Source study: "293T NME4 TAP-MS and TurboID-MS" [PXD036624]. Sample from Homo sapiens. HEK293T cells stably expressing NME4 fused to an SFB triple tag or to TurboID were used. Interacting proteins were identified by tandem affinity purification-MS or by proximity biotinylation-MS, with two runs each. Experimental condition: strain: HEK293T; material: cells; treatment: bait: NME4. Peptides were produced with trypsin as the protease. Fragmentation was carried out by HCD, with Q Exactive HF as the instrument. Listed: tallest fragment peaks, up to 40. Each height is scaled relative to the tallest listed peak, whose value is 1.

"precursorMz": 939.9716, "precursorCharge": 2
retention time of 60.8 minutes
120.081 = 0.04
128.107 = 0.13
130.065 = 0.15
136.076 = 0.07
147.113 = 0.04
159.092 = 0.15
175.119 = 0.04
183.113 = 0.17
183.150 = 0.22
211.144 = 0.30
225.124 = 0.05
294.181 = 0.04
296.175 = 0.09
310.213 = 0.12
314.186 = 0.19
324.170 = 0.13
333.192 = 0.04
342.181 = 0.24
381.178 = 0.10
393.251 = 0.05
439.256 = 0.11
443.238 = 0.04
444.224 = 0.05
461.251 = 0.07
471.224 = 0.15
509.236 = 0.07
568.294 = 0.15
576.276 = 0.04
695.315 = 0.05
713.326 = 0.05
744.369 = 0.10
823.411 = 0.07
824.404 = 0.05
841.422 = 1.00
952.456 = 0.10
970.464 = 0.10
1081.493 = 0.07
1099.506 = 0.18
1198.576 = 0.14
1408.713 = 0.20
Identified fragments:
147.113 y1 +K
333.192 y2 +W
461.251 y3 +Q
576.276 y4 +D
744.369 y6 +PA
841.422 y7 +P
970.464 y8 +E
1099.506 y9 +E
1198.576 y10 +V
1408.713 y12 +PL
342.181 b2 +[Acetyl]-LW
471.224 b3 +E
443.238 y3-H2O
444.224 y3-NH3
823.411 y7-H2O
952.456 y8-H2O
1081.493 y9-H2O
324.170 b2-H2O
128.107 a1
314.186 a2
183.150 PL-CO internal
211.144 PL internal
310.213 PLV internal
381.178 PPAD internal
439.256 EPLV internal
509.236 PPADQ internal
568.294 PLVEE internal
695.315 PPADQW internal
159.092 immonium W
What it could be:
  [Acetyl]-LWEPLVEEPPADQWK, fairly high, 85%
  something else, very low, 15%
Mods: acetylation on the N-terminus
Formula: C89H127N19O26
Error: +4.6 ppm
Protein match: NADH dehydrogenase [ubiquinone] 1 alpha subcomplex subunit 5 (NDUFA5, Q16718)
Observed mass: 1877.929 Da